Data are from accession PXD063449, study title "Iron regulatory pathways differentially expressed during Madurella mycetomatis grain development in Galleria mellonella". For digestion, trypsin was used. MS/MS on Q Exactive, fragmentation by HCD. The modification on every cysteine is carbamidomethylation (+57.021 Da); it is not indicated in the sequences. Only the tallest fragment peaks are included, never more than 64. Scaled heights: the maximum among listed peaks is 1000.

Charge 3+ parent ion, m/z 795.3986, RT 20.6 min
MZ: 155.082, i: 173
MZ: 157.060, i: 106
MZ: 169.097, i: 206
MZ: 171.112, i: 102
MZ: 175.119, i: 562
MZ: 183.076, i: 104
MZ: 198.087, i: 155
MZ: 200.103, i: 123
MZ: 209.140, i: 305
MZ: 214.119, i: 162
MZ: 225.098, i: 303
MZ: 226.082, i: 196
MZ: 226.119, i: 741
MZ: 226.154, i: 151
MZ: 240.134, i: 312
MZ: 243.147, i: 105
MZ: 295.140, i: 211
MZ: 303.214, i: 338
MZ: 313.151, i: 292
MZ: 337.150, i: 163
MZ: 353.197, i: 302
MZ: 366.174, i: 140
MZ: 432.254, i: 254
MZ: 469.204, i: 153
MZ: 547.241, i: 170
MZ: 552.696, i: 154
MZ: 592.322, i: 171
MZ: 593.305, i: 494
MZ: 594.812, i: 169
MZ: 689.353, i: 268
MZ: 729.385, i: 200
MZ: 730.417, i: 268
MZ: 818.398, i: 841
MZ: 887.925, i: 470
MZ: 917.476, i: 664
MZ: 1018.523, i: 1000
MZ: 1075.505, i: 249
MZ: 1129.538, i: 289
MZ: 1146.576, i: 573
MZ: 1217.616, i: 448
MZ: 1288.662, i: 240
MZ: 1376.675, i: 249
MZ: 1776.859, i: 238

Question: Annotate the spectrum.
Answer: 175.119 is y1 | 303.214 is y2 | 432.254 is y3 | 689.353 is y5 | 818.398 is y6 | 917.476 is y7 | 1018.523 is y8 | 1146.576 is y9 | 1217.616 is y10 | 1288.662 is y11 | 887.925 is y17^2 | 1129.538 is y9-NH3 | 225.098 is b2-H2O | 226.082 is b2-NH3 | 353.197 is b3-H2O | 226.119 is b4-NH3^2 | 592.322 is b6-H2O | 593.305 is b6-NH3 | 155.082 is internal PG | 169.097 is internal PA | 200.103 is internal AQ | 226.154 is internal KP | 240.134 is internal PAA | 243.147 is internal NK | 313.151 is internal PGAS

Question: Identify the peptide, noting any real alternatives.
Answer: QNKPAAPGASSSAAQTVEQEEKR (very strong)

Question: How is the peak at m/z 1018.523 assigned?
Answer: The signal at m/z 1018.523 is annotated y8: the last 8 residues (TVEQEEKR), charge 1+.

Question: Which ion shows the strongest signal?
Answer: Ion: y8. m/z: 1018.523. Corresponds to the last 8 residues (TVEQEEKR), charge 1+.

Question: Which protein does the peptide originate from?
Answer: Sm protein B (MMYC01_202950, A0A175WBF7), residues 53 to 75.